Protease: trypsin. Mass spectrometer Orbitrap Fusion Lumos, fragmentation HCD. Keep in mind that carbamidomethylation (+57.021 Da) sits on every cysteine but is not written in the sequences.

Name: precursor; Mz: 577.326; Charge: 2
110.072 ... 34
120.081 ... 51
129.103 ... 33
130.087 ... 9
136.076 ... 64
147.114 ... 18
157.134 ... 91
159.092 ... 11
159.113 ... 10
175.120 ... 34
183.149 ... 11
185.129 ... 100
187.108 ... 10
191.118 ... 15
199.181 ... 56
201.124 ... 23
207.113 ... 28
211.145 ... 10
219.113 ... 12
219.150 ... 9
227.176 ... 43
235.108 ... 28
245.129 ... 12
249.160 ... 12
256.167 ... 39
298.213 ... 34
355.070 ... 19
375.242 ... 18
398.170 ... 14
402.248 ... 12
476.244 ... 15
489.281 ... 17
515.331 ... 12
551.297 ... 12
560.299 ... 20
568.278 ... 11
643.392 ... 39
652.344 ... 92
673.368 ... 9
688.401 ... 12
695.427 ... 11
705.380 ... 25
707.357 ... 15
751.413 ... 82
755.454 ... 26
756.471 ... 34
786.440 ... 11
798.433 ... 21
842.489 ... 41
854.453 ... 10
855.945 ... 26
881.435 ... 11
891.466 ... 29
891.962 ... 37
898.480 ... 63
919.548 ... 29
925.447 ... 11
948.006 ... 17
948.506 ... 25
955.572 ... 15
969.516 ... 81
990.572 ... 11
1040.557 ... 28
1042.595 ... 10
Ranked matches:
  LAAFVYNLSR [very strong, 99%]
Mods: none
Elemental formula: C54H84N14O14
Calculated monoisotopic mass: 1152.6291 Da
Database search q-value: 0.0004
Matched peaks: [(175.120, "y1"), (489.281, "y4"), (652.344, "y5"), (751.413, "y6"), (898.480, "y7"), (969.516, "y8"), (1040.557, "y9"), (185.129, "b2"), (256.167, "b3"), (157.134, "a2"), (191.118, "int(AF-CO)"), (201.124, "int(LS)"), (219.113, "int(AF)"), (120.081, "imm. F"), (136.076, "imm. Y")]